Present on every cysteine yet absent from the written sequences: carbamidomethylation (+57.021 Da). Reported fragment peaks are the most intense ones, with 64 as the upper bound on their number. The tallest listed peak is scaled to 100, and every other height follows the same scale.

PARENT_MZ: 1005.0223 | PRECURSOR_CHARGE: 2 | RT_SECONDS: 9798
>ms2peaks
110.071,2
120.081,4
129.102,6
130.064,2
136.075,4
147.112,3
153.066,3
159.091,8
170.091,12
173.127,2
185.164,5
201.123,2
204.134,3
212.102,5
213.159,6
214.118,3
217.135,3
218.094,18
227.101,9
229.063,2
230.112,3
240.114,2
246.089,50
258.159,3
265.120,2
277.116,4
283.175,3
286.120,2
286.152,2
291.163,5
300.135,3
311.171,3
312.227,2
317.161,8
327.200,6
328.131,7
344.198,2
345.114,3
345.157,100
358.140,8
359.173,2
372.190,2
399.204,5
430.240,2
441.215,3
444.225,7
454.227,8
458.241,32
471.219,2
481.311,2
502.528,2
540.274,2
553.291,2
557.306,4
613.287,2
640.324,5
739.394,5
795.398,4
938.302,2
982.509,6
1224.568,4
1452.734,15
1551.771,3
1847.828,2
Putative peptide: NMVIVPEM[+15.9949]IGSVIGVYSGK
Probability correct: 99%
Mods: oxidation on M8
Precursor mass error: -3.6 ppm
Explained intensity: 66%
Bonds covered: 9 of 18
Source protein: Ribosomal 40S subunit protein S15 (DASC09_034360, A0AAV5QNA9)
Order taken from the database: N1-M2, P6-G14
Fragment matches: {"y1-18": 129.10, "imm Y": 136.08, "y1": 147.11, "VI-28 internal": 185.16, "y2": 204.13, "VI internal": 213.16, "a2": 218.09, "PE internal": 227.10, "b2-17": 229.06, "b2": 246.09, "y3": 291.16, "VIV internal": 312.23, "a3": 317.16, "b3-17": 328.13, "MVI internal": 344.20, "b3": 345.16, "b4-17": 441.22, "y4": 454.23, "b4": 458.24, "y5": 553.29, "b5": 557.31, "y14": 1452.73}

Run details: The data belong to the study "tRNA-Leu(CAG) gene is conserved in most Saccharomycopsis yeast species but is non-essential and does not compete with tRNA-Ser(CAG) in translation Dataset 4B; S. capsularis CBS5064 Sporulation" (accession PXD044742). Organism of origin: Saccharomycopsis capsularis. Recorded for this sample: strain: CBS 5064; material: cells; treatment: sporulation conditions; medium: YM agar; time: 24 days at 25 °C. The digesting enzyme was trypsin. Instrument = Q Exactive; fragmentation = HCD.